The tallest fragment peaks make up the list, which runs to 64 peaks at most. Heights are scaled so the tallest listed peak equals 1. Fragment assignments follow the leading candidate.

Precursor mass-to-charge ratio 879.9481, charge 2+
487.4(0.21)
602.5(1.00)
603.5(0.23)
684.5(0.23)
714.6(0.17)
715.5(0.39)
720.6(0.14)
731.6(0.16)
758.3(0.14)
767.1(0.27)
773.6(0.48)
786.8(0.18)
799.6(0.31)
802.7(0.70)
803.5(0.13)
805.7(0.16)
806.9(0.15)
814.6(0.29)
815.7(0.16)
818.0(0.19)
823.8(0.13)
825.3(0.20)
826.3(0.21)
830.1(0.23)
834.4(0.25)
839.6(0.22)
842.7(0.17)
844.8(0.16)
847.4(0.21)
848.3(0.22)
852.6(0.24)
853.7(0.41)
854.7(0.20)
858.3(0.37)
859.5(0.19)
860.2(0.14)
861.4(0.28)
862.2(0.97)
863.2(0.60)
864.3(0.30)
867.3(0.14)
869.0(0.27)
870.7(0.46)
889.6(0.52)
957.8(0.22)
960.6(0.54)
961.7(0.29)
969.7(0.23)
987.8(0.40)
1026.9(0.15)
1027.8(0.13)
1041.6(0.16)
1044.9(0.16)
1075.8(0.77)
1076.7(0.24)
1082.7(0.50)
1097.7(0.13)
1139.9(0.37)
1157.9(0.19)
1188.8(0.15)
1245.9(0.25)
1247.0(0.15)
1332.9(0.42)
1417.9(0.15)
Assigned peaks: y5 487.4; y6 602.5; y6 13C 603.5; b7 684.5; y7 715.5; y15(2+) 731.6; y16(2+) 767.1; b8 799.6; y8 802.7; y8 13C 803.5; y17(2+) 823.8; b9-H2O 852.6; b9 870.7; y9 889.6; b10 957.8; y10 960.6; y10 13C 961.7; b11 1044.9; y11 1075.8; y11 13C 1076.7; b12 1157.9; y12 1188.8; y13 1245.9; y13 13C 1247.0; y14 1332.9
Peptide call: LLAESGLDASSIN(deam)GTGPR (fairly high)
Mods: deamidation on N13
Precursor mass error: +1.2 ppm
Bond coverage: 13 of 17
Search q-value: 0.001
Measured neutral mass: 1757.882 Da
Stretches of unproven order: G14-R18

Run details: The analysed material came from Selaginella moellendorffii. Experimental condition: run type: fraction series; material: green tissue; extract: native protein extract, size exclusion chromatography; fraction: SEC fraction 06. Cleavage enzyme: trypsin. The data come from Orbitrap Fusion Lumos. Fragments were measured at unit resolution, so match them within 0.5 m/z.